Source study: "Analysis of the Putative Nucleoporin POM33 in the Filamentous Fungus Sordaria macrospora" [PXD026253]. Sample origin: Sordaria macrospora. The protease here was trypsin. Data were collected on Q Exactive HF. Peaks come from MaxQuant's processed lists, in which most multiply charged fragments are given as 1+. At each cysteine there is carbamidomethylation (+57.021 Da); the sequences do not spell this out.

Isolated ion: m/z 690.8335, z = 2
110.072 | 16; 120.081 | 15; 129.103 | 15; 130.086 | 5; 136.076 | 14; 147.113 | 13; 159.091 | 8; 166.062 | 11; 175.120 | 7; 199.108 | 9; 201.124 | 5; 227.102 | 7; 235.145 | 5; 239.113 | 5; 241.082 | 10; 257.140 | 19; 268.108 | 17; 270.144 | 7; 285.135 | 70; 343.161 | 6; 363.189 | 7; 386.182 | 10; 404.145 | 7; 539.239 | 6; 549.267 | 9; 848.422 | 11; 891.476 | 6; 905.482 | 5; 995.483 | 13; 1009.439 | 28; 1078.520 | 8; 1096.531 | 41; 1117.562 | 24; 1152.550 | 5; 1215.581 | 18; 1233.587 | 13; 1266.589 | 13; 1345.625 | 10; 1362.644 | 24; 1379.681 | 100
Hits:
1) FHTFGLEWSEK (confidence 99%)
PTMs: none | Chemical formula: C66H89N15O18 | Calculated mass: 1379.6510 Da | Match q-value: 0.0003 | Organism: Sordaria macrospora | Stretches of unproven order: G5-E7, S9-E10
Fragment matches:
110.072  Imm-H
120.081  Imm-F
129.103  y1-H2O
130.086  y1-NH3
147.113  y1
159.091  Imm-W
239.113  internal-HT
257.140  a2
285.135  b2
363.189  y3
386.182  b3
549.267  y4
848.422  y7
995.483  y8
1078.520  y9-H2O
1096.531  y9
1215.581  y10-H2O
1233.587  y10